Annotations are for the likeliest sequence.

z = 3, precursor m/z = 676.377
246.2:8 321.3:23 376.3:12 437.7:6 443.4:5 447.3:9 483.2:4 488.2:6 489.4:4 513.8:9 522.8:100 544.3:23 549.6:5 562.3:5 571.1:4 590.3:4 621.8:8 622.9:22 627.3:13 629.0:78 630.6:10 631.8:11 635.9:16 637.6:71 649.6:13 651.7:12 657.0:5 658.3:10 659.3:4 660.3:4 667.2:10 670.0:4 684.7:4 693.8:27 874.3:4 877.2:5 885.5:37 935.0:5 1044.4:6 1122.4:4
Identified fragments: 321.3 y4++, 376.3 y1+, 437.7 b4++, 443.4 y6++, 447.3 y2+, 488.2 b5++, 522.8 b6-H3PO4++, 544.3 y3+, 693.8 b8++ or b9-H3PO4++, 885.5 y6+
Rank 1: (+229.16)-K(+229.16)ASETS(+79.97)PFPPAK(+229.16) - 0.98
Modifications: a TMT 6/10/11-plex tag on the N-terminus, a TMT 6/10/11-plex tag on K1, phosphorylation on S6 and a TMT 6/10/11-plex tag on K12
Molecular formula: C81[13C]12H151N17[15N]3O27P
Theoretical neutral mass: 2026.1109 Da
Share of listed intensity explained: 41%
Cleavages seen: 7 of 11
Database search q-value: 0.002
Measured neutral mass: 2026.109 Da
Order not fixed by the main ion series: K1-E4, P7-F8

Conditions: The sample was obtained from Homo sapiens. The sample: strain: HEK293T; material: cells; extract: phosphopeptide enrichment (Fe-NTA); fraction: 1. For digestion, trypsin was used. Instrument: Orbitrap Fusion Lumos (fragmentation by CID). MS2 resolution: low (0.5 m/z tolerance).